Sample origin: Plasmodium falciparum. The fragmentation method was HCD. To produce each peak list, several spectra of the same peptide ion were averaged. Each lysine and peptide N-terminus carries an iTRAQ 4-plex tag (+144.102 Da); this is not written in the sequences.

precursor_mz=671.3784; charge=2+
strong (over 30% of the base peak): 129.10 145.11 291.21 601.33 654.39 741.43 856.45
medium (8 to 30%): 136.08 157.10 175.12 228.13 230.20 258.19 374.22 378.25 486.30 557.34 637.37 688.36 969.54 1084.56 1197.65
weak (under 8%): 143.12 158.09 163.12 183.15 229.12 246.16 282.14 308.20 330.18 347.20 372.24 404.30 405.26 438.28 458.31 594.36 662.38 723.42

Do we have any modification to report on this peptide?
Nope.

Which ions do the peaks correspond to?
cleaved tag 145.11
y1-NH3+ 158.09
y1+ 175.12
internal-DI 229.12
a1+ 230.20
y2+ 246.16
b1+ 258.19
internal-SPP 282.14
internal-PPI 308.20
y3-NH3+ 330.18
y3+ 347.20
a3+ 458.31
b3+ 486.30
y5+ 557.34
b4+ 601.33
y6-NH3+ 637.37
y6+ 654.39
p-H2O++ 662.38
b5+ 688.36
y7-H2O+ 723.42
y7+ 741.43
y8+ 856.45
y9+ 969.54
y10+ 1084.56

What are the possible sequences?
LDIDSPPITAR
Assignment confidence: very strong, 99%

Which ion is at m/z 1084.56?
At m/z 1084.56 the ion is y10+, which denotes the last 10 residues (DIDSPPITAR), charge 1+.

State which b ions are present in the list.
b1, b3, b4 and b5.